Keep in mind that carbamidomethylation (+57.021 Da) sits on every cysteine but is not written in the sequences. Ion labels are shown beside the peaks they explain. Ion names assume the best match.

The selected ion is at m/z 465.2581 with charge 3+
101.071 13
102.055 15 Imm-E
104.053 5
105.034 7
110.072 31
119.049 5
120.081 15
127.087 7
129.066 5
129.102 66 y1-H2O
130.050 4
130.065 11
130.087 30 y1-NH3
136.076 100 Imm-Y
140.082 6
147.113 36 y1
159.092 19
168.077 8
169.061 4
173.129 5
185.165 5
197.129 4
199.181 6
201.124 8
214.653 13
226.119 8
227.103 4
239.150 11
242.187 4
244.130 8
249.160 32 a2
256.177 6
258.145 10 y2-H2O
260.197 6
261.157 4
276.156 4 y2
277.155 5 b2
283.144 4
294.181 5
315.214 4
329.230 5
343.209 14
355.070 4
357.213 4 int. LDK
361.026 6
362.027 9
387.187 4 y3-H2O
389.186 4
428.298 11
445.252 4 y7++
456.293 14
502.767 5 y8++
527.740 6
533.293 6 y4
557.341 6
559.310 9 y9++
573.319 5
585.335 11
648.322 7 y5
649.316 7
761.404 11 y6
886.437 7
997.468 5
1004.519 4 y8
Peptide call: YILDKIDKEEK
Assignment confidence: 0.99
PTMs: none
Elemental formula: C63H104N14O21
Taxon: Mus musculus
Precursor neutral mass: 1392.752 Da
Order taken from the database: Y1-I2, K8-E9

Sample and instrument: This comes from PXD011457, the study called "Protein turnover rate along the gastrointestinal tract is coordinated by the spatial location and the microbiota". The origin of the sample is Mus musculus. Experimental condition: fraction: SAX fraction pH 3. The digestion used trypsin. Fragmentation mode: HCD.